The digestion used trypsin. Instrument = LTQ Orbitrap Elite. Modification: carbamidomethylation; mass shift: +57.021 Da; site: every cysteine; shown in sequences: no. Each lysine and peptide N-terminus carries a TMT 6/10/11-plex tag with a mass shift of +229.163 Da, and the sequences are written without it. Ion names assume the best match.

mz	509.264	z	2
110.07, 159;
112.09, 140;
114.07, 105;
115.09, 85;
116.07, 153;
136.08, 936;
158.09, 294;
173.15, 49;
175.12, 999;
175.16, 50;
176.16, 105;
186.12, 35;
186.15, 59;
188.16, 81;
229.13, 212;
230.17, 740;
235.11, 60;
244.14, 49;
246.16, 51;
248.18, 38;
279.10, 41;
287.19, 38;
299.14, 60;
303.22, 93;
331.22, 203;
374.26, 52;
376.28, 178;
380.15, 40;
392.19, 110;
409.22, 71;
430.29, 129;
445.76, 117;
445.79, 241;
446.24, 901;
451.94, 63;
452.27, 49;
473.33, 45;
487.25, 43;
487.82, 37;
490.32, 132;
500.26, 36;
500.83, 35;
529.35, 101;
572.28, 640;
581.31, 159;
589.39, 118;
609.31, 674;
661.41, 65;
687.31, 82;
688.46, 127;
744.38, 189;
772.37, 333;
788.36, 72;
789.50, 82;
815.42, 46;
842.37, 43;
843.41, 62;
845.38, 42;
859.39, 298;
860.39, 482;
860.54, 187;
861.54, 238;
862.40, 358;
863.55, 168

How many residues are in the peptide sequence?
The peptide has 7 residues.

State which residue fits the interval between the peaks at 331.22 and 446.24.
The distance between the peaks is 115.02, which fits the residue mass of aspartate (D), 115.03.

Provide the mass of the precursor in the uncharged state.
Multiplying (m/z − 1.00728) by 2 gives a neutral mass of 1016.513 Da.

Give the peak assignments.
y1+ = 175.12; y4++ = 229.13; y5+ = 572.28; y6+ = 687.31; b1+ = 331.22; b2+ = 446.24; b6+ = 843.41; y1-NH3+ = 158.09; a1+ = 303.22; p-H2O++ = 500.26; Imm-R-NH3 = 112.09; tag ion = 230.17

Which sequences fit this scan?
1) TDDPQGR, probability 0.90